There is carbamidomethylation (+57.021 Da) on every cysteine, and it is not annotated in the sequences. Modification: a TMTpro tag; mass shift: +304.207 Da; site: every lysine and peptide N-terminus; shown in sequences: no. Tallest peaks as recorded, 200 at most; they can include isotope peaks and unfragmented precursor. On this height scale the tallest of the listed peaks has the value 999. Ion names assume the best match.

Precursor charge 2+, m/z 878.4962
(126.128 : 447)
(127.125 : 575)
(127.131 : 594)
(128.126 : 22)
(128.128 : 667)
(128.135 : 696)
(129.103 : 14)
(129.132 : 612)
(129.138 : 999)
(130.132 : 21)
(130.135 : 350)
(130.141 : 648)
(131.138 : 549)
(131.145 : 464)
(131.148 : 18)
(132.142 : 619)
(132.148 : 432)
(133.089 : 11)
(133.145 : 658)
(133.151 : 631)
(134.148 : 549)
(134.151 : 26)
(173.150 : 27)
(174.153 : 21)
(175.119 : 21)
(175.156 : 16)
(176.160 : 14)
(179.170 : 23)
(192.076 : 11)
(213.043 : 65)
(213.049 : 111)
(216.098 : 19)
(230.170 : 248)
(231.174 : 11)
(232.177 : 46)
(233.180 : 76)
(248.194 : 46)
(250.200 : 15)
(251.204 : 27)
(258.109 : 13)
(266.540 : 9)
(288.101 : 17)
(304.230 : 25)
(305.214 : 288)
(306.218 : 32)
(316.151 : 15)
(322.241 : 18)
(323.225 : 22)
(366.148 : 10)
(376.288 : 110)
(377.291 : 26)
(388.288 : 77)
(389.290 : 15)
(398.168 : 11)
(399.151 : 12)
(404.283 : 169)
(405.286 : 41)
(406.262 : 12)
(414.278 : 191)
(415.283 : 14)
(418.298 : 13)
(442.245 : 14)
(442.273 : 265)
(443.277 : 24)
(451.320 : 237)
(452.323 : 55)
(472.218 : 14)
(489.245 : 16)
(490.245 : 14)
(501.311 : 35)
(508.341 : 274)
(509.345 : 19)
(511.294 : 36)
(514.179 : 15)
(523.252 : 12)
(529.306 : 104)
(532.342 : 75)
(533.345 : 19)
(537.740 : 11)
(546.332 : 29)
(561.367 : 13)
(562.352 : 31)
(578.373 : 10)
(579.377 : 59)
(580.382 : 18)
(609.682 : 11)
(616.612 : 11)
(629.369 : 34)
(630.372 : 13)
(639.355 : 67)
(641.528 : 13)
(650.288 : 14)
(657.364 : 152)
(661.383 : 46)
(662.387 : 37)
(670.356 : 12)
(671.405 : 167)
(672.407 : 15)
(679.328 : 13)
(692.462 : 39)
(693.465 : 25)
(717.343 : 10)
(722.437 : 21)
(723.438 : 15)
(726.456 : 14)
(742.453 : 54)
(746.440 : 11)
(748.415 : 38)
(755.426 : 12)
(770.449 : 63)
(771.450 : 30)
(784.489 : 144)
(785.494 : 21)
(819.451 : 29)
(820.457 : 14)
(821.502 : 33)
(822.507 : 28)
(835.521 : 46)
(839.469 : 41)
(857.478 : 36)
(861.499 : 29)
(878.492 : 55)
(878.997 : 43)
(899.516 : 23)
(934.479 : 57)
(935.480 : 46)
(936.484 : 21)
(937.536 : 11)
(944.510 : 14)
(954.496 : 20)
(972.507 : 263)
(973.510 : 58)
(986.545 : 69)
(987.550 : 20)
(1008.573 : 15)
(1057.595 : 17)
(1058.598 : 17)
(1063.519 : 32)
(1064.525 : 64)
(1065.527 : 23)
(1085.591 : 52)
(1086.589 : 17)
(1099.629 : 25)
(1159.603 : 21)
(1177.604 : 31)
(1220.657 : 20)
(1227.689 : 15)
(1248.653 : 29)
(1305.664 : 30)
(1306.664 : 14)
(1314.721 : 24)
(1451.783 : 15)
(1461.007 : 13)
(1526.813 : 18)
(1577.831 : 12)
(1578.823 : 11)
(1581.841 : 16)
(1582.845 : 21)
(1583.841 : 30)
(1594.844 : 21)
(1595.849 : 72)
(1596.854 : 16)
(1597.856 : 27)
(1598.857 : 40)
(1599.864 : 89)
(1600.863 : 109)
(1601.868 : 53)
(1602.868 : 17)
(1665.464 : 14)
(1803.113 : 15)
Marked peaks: y1 = 451.320, y2 = 508.341, y3 = 671.405, y4 = 784.489, y5 = 899.516, y6 = 986.545, y7 = 1099.629, y8 = 1227.689, y9 = 1314.721, b1 = 442.273, b2 = 529.306, b3 = 657.364, b4 = 770.449, b5 = 857.478, b6 = 972.507, b7 = 1085.591, b8 = 1248.653, b9 = 1305.664, b2-H2O = 511.294, b3-H2O = 639.355, b5-H2O = 839.469, b6-H2O = 954.496, a1 = 414.278, a2 = 501.311, a3 = 629.369, a4 = 742.453, a6 = 944.510, a7 = 1057.595, a8 = 1220.657, parent²⁺ = 878.492, int SQ = 216.098, int LSD = 316.151, intact tag = 305.214, tag reporter = 126.128, tag reporter = 127.125, tag reporter = 127.131, tag reporter = 128.126, tag reporter = 128.128, tag reporter = 128.135, tag reporter = 129.132, tag reporter = 129.138, tag reporter = 130.132, tag reporter = 130.135, tag reporter = 130.141, tag reporter = 131.138, tag reporter = 131.145, tag reporter = 131.148, tag reporter = 132.142, tag reporter = 132.148, tag reporter = 133.145, tag reporter = 133.151, tag reporter = 134.148, tag reporter = 134.151, intact tag iso1 = 306.218, a1 iso1 = 415.283, b1 iso1 = 443.277, y1 iso1 = 452.323, y2 iso1 = 509.345, a3 iso1 = 630.372, y3 iso1 = 672.407, b4 iso1 = 771.450, y4 iso1 = 785.494, parent²⁺ iso1 = 878.997, b6 iso1 = 973.510, y6 iso1 = 987.550, a7 iso1 = 1058.598, b7 iso1 = 1086.589, b9 iso1 = 1306.664
Possible peptides: {"HSQLSDLYGK": "99%"}
PTMs: only the fixed ones
Theoretical neutral mass: 1754.9812 Da
Bonds covered: 9 of 9
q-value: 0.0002
Source protein: Glutamate receptor ionotropic, NMDA 2B (Grin2b, Q00960)
Protein positions: 1032-1041
Protein's organism: Rattus norvegicus
Probably mixed in: VQESADELQK, 2+, precursor 877.99. Ions: b2 = 532.342, y2 = 579.377, b3 = 661.383, y3 = 692.462, b4 = 748.415, b5 = 819.451, y4 = 821.502, b6 = 934.479, b7 = 1063.519

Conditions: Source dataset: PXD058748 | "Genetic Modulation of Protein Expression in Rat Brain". Sample organism: Rattus norvegicus. Sample details: material: whole brain. Protease: trypsin. Acquisition: HCD on Orbitrap Fusion.